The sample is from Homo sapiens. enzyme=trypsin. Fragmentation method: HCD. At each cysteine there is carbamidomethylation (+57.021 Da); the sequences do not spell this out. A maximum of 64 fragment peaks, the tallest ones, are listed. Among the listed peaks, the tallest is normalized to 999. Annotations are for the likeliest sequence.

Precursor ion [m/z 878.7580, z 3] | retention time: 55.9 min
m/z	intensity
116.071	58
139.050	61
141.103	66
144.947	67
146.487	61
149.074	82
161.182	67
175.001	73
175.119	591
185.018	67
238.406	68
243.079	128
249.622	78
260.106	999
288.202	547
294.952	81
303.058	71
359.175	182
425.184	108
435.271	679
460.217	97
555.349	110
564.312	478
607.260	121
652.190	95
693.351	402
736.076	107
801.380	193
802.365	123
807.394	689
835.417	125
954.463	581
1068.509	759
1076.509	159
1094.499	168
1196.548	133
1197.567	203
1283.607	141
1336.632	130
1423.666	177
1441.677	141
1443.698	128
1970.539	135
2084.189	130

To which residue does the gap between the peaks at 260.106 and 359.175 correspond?
Delta = 99.069; match: valine (V) (residue mass 99.068).

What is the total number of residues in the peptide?
A total of 23 residues.

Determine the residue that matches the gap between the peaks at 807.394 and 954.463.
The residue matching the gap of 147.069 is phenylalanine (F), residue mass 147.068.

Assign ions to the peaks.
175.119 y1, 288.202 y2, 435.271 y3, 564.312 y4, 693.351 y5, 807.394 y6, 954.463 y7, 1068.509 y8, 1196.548 y9, 1283.607 y10, 1441.677 y12, 260.106 b2, 359.175 b3, 460.217 b4, 607.260 b5, 1423.666 y12-H2O, 243.079 b2-NH3, 1076.509 b10-H2O

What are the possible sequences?
#1 MQVTM[+15.9949]SLSSLVGTSQNFNEEFLR, secure, 99%

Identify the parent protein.
Dedicator of cytokinesis protein 7 (DOCK7, Q96N67), residues 1595 to 1617.

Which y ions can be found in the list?
y1, y2, y3, y4, y5, y6, y7, y8, y9, y10 and y12.

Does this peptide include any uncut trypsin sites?
Zero missed sites.